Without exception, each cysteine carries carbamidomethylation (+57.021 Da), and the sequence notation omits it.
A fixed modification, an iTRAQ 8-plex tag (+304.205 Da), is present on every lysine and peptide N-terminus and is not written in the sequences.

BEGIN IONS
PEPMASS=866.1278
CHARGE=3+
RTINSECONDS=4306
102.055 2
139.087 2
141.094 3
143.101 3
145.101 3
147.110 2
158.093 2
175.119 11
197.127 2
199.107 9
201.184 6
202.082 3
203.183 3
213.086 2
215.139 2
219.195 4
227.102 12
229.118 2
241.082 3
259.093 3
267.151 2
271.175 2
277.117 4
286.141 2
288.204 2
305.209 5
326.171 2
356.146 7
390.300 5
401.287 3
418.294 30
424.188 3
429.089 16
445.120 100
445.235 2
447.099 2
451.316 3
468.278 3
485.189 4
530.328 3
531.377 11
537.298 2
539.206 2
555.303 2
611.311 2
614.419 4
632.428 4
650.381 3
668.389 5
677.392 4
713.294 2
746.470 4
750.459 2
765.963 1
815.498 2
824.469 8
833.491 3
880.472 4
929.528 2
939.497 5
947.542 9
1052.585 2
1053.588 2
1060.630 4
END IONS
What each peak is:
175.119 y1 +R
288.204 y2 +L
401.287 y3 +I
530.328 y4 +E
677.392 y5 +F
824.469 y6 +F
939.497 y7 +D
1052.585 y8 +L
418.294 b1 +I
531.377 b2 +L
632.428 b3 +T
746.470 b4 +N
833.491 b5 +S
947.542 b6 +N
1060.630 b7 +L
158.093 y1-17
271.175 y2-17
614.419 b3-18
815.498 b5-18
929.528 b6-18
390.300 a1
356.146 internal PEE
424.188 internal FFE
485.189 internal PEEE
539.206 internal DFFE
713.294 internal PEEELD
102.055 imm E
305.209 cleaved tag
1053.588 y8+i
Likeliest peptide: ILTNSNLPEEELDFFEILR
Confidence: 99%
Other candidates: none close
Formula: C111[13C]7H186N27[15N]O37; Theoretical neutral mass: 2595.3739 Da; Mass error: -4.7 ppm; Share of listed intensity explained: 41%; Cleavages seen: 15 of 18; Protein match: poly(A)-specific ribonuclease (Cnot7, A0ABZ3NNN6); Position in protein: 181-199; Measured neutral mass: 2595.362 Da; Stretches of unproven order: P8-E11

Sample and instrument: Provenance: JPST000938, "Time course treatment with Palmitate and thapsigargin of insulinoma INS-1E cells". The sample was taken from Rattus rattus. Sample conditions: material: INS-1E insulinoma cells; strain: INS-1E. Peptides were produced with trypsin as the protease. Peptides were fragmented with HCD and the spectra were recorded on LTQ Orbitrap Velos.